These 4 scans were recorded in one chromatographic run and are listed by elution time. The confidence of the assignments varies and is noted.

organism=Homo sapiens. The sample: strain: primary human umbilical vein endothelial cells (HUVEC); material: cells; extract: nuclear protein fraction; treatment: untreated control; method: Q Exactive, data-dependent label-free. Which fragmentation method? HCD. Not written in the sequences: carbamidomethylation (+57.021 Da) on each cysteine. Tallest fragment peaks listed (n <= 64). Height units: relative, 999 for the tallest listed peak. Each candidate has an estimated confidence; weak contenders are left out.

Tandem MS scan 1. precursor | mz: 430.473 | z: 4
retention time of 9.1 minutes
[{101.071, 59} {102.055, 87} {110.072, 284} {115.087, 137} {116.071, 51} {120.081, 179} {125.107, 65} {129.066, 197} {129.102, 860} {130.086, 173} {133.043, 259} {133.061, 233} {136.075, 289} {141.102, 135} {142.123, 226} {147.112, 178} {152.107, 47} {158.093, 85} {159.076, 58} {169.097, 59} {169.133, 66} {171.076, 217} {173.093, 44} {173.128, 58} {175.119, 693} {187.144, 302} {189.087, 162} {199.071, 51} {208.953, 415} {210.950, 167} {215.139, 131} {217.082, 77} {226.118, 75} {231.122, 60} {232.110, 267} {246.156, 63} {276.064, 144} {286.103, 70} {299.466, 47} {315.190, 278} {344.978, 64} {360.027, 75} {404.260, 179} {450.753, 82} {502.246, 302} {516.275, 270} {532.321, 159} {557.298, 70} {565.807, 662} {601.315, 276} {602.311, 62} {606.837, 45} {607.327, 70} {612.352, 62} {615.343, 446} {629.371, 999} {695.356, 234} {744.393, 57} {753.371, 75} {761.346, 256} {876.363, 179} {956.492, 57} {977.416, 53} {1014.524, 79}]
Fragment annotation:
mz,ion
101.071,imm(Q)
133.043,imm(C(cam))
158.093,y1-NH3
175.119,y1
187.144,a2
189.087,int(TD-CO)
199.071,int(TD-H2O)
215.139,b2
217.082,int(TD)
226.118,int(PQ)
276.064,int(DC)
315.190,y5^2
404.260,y3
450.753,y7^2
502.246,y12^3
516.275,y8^2
532.321,y4
557.298,y9-NH3^2
565.807,y9^2
612.352,y5-NH3
615.343,y10^2
629.371,y5
695.356,y11^2
744.393,y6
1014.524,y8-NH3
Leading candidate: LTDCVVMRDPQTKR, very high, 99%

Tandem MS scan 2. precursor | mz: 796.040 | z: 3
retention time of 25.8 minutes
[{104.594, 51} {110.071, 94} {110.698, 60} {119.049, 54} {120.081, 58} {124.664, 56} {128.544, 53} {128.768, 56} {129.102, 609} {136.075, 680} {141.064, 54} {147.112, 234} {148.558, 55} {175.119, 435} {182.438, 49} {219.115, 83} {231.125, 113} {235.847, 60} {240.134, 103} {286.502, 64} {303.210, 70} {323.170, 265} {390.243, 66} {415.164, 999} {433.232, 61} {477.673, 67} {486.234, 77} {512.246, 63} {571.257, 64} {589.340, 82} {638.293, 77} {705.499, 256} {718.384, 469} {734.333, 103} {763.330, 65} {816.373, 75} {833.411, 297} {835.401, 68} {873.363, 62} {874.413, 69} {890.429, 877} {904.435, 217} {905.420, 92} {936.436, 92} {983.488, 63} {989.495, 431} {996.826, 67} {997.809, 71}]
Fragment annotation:
mz,ion
136.075,imm(Y)
175.119,y1
303.210,y2
390.243,y3
415.164,b4-NH3
571.257,b6-NH3
589.340,y5
718.384,y6
816.373,y7-NH3
833.411,y7
890.429,y8
989.495,y9
Leading candidate: QGVM[Oxidation]VGMGQKDSYVGDEAQSKR, moderate, 70%; QGVMVGM[Oxidation]GQKDSYVGDEAQSKR, very low, 15%

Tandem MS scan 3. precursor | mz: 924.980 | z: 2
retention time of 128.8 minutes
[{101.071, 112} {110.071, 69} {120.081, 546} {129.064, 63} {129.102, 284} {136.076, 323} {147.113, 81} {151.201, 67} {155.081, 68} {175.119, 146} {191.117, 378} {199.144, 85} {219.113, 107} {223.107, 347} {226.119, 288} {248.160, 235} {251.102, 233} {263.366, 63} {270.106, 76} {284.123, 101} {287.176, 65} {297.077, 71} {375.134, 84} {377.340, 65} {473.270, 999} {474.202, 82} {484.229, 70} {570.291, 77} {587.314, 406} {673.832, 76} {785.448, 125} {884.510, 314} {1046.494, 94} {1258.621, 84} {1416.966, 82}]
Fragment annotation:
mz,ion
101.071,imm(Q)
120.081,imm(F)
129.102,y1-H2O
147.113,y1
191.117,a2
199.144,int(VV)
219.113,b2
226.119,int(PQ)
248.160,y2
375.134,int(DCV)
473.270,y4
474.202,int(DCVV)
570.291,y5-NH3
587.314,y5
785.448,y7
884.510,y8
1046.494,b10-H2O
Leading candidate: AFGTLTDCVVVVNPQTK, very high, 99%

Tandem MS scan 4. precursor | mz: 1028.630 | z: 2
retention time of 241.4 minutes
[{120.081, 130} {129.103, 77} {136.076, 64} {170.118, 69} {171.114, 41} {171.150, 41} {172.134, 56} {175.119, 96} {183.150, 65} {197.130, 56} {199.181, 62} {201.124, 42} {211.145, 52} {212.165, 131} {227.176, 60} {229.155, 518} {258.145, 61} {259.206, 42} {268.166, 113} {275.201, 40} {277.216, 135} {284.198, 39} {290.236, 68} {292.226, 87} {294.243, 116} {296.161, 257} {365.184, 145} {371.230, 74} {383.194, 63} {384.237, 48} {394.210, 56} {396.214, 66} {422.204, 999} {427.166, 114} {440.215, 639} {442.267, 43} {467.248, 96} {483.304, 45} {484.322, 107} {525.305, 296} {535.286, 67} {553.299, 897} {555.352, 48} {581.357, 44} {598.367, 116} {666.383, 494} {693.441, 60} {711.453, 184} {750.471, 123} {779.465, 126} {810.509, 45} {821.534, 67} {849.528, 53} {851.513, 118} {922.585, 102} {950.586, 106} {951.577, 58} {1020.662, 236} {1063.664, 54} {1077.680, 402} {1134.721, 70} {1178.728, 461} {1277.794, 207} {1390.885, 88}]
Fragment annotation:
mz,ion
171.114,int(GL)
197.130,a2
199.181,int(LL-CO)
201.124,int(VT)
211.145,y2-H2O
227.176,int(LL)
229.155,y2
258.145,int(SGL)
268.166,a3
284.198,int(GLL)
296.161,b3
365.184,b4-H2O
371.230,int(SGLL)
383.194,b4
384.237,int(LNR)
422.204,b5-H2O
440.215,b5
483.304,int(VLNR)
484.322,y4
525.305,a6
535.286,b6-H2O
553.299,b6
581.357,y11-NH3^2
598.367,y5
666.383,b7
693.441,int(PLVLNR)
711.453,y6
779.465,b8
1020.662,y9
1077.680,y10
1178.728,y11
1277.794,y12
1390.885,y13
Leading candidate: [Gln->pyro-Glu]-QLASGLLLVTGPLVLNRVPL, very high, 99%